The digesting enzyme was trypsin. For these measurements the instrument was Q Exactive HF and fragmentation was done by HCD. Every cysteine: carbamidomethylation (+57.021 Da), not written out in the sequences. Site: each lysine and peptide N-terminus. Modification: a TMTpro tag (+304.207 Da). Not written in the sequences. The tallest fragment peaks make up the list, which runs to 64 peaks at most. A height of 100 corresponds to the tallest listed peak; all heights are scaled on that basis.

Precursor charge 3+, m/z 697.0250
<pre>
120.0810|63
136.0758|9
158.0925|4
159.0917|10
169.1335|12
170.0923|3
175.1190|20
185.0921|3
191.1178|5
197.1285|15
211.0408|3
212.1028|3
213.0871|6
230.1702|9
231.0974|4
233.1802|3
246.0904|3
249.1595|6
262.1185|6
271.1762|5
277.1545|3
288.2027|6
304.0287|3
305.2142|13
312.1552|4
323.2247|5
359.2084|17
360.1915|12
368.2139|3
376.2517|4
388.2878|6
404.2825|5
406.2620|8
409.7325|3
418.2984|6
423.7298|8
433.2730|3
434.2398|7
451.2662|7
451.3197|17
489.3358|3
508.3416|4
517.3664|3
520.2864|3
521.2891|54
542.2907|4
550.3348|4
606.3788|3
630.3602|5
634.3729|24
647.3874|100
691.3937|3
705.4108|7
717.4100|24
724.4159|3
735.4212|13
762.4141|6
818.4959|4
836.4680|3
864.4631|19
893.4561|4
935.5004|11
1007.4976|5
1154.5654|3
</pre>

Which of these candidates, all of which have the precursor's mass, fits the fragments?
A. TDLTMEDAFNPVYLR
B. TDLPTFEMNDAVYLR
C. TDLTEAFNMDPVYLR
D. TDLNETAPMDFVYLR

Which one? C, TDLTEAFNMDPVYLR. The number of matched b and y ions is 9 for A, 7 for B, 15 for C and 7 for D.

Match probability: 0.99
Annotation:
- imm F, 120.08
- imm Y, 136.08
- y1-NH3+, 158.09
- int(PV-CO), 169.13
- y1+, 175.12
- int(DP-CO), 185.09
- int(PV), 197.13
- int(DP), 213.09
- int(TE), 231.10
- int(NM), 246.09
- int(YL-CO), 249.16
- int(FN), 262.12
- y2-NH3+, 271.18
- int(YL), 277.15
- y2+, 288.20
- intact tag, 305.21
- int(DPV), 312.16
- int(PVY), 360.19
- b1+, 406.26
- y3-NH3+, 434.24
- y3+, 451.27
- b2+, 521.29
- y4+, 550.33
- a3+, 606.38
- y5-NH3+, 630.36
- b3+, 634.37
- y5+, 647.39
- b4-H2O+, 717.41
- b4+, 735.42
- y6+, 762.41
- a5+, 836.47
- b5+, 864.46
- y7+, 893.46
- b6+, 935.50
- y8+, 1007.50
- y9+, 1154.57